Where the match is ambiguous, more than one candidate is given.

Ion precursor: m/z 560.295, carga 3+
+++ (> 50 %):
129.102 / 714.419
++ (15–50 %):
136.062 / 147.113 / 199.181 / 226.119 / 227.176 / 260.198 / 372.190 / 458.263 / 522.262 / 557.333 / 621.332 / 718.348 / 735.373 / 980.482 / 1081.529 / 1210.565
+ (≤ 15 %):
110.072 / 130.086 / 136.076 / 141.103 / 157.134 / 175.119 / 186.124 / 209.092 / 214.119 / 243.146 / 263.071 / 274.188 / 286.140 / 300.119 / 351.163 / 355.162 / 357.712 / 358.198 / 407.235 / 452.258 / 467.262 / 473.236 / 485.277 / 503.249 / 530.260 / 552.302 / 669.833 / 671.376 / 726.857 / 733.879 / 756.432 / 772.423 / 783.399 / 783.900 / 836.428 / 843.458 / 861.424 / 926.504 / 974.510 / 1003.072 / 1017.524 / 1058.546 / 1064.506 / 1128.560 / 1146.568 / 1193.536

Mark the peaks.
147.113 y1 +K; 260.198 y2 +L; 407.235 y3 +M[Oxidation]; 522.262 y4 +D; 621.332 y5 +V; 735.373 y6 +N; 836.428 y7 +T; 980.482 y9 +GS; 1081.529 y10 +T; 1210.565 y11 +E; 669.833 y12++ +K; 726.857 y13++ +N; 783.399 y14++ +L; 227.176 b2 +IL; 756.432 b7; 843.458 b8 +S; 1058.546 b10 +TN; 129.102 y1-H2O; 130.086 y1-NH3; 458.263 y4-CH4SO; 557.333 y5-CH4SO; 671.376 y6-CH4SO; 718.348 y6-NH3; 772.423 y7-CH4SO; 1017.524 y10-CH4SO; 1064.506 y10-NH3; 1146.568 y11-CH4SO; 1193.536 y11-NH3; 926.504 b9-H2O; 199.181 a2; 186.124 int. NV-CO; 214.119 int. NV; 243.146 int. NK; 263.071 int. DM[Oxidation]; 372.190 int. NKE; 473.236 int. NKET; 485.277 int. LNKE; 783.900 y14++ isotope

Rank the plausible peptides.
ILNKETGSTNVDM[Oxidation]LK 99%